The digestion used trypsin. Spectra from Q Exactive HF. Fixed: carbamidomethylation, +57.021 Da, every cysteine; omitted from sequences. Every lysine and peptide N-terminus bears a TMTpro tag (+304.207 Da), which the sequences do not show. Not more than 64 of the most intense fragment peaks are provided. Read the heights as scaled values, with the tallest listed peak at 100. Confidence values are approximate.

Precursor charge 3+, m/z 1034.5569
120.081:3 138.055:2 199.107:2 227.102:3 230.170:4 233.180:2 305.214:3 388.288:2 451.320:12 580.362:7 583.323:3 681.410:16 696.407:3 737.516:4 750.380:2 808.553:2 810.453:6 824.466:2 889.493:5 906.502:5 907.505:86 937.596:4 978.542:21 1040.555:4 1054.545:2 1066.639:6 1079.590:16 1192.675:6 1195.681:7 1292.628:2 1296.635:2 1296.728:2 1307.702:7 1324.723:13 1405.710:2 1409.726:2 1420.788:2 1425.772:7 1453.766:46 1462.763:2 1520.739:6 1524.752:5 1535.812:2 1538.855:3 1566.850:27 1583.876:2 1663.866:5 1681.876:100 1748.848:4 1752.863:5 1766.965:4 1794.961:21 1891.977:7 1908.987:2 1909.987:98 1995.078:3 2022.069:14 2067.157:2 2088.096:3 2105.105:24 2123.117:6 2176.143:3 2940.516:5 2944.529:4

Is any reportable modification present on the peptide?
The answer is no.

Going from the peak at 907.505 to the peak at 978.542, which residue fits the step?
The gap equals 71.037 and corresponds to alanine (A), which has a residue mass of 71.037.

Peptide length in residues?
Residues: 19.

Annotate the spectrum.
{"451.320": "y1+ +K", "580.362": "y2+ +E", "681.410": "y3+ +T", "810.453": "y4+ +E", "907.505": "y5+ +P", "978.542": "y6+ +A", "1079.590": "y7+ +T", "1192.675": "y8+ +L", "1307.702": "y9+ +D", "1420.788": "y10+ +I", "1535.812": "y11+ +D", "737.516": "b1+ +K", "808.553": "b2+ +A", "937.596": "b3+ +E", "1066.639": "b4+ +E", "1195.681": "b5+ +E", "1324.723": "b6+ +E", "1453.766": "b7+ +E", "1566.850": "b8+ +I", "1681.876": "b9+ +D", "1794.961": "b10+ +I", "1909.987": "b11+ +D", "889.493": "y5-H2O+", "1663.866": "b9-H2O+", "1891.977": "b11-H2O+", "1296.728": "a6+", "1425.772": "a7+", "1538.855": "a8+", "1766.965": "a10+", "199.107": "internal PE-CO", "227.102": "internal PE", "305.214": "whole tag"}

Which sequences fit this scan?
KAEEEEEIDIDLTAPETEK
P(correct): 99%
Not ruled out: -

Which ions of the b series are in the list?
b1, b2, b3, b4, b5, b6, b7, b8, b9, b10 and b11.

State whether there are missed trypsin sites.
1 altogether: after K1.